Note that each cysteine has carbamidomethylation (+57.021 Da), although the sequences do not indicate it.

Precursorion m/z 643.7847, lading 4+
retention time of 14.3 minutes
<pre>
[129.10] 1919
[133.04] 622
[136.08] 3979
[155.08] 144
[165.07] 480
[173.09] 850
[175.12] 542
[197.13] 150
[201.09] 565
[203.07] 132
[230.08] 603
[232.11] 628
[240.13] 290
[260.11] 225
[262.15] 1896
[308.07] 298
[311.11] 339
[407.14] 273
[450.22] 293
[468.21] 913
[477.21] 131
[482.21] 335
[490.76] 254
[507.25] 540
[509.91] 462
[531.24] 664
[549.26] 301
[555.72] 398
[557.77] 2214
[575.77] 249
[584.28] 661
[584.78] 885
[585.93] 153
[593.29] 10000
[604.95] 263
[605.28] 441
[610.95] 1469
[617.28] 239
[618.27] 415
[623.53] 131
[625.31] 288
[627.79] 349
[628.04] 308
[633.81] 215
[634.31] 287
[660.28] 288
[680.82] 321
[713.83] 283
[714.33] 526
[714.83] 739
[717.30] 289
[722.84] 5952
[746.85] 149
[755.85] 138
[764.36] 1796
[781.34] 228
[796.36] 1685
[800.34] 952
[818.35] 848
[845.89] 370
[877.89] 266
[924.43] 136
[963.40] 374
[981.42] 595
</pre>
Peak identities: 175.12 = y(1) +R | 262.15 = y(2) +S | 450.22 = y(8)++ | 507.25 = y(9)++ +N | 557.77 = y(10)++ +T | 593.29 = y(11)++ +A | 722.84 = y(13)++ +CV | 796.36 = y(14)++ +M[Oxidation] | 877.89 = y(15)++ +Y | 201.09 = b(2) +AE | 531.24 = b(5) +KSD | 660.28 = b(6) +E | 717.30 = b(7) +G | 818.35 = b(8) +T | 981.42 = b(9) +Y | 549.26 = y(10)-NH3++ | 584.28 = y(11)-H2O++ | 584.78 = y(11)-NH3++ | 633.81 = y(12)-H2O++ | 634.31 = y(12)-NH3++ | 713.83 = y(13)-H2O++ | 714.33 = y(13)-NH3++ | 764.36 = y(14)-CH4SO++ | 845.89 = y(15)-CH4SO++ | 800.34 = b(8)-H2O | 963.40 = b(9)-H2O | 482.21 = b(9)-H2O++ | 555.72 = b(10)-H2O++ | 173.09 = a(2) | 627.79 = prec-CH4SO++++ | 203.07 = SD internal | 232.11 = CV-CO internal | 260.11 = CV internal | 308.07 = M[Oxidation]C internal | 311.11 = YM[Oxidation] internal | 407.14 = M[Oxidation]CV internal | 133.04 = Imm-C(cam) | 136.08 = Imm-Y | 628.04 = prec-CH4SO++++ iso1 | 714.83 = y(13)-NH3++ iso1
Peptide call: AEKSDEGTYM[Oxidation]CVATNSAGHRESR (99%)
Modifications: oxidation on M10; Elemental formula: C101H162N34O41S2; Calculated mass: 2571.1078 Da; Intensity explained: 81%; Taxon: Homo sapiens; Residues the ladder does not order: A1-E2, K3-D5, C11-V12, S16-E21

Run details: The sample under study is from Homo sapiens. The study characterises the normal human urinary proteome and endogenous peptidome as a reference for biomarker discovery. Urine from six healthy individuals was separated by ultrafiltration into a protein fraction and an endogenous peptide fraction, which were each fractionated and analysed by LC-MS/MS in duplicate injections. Fragmentation used: HCD.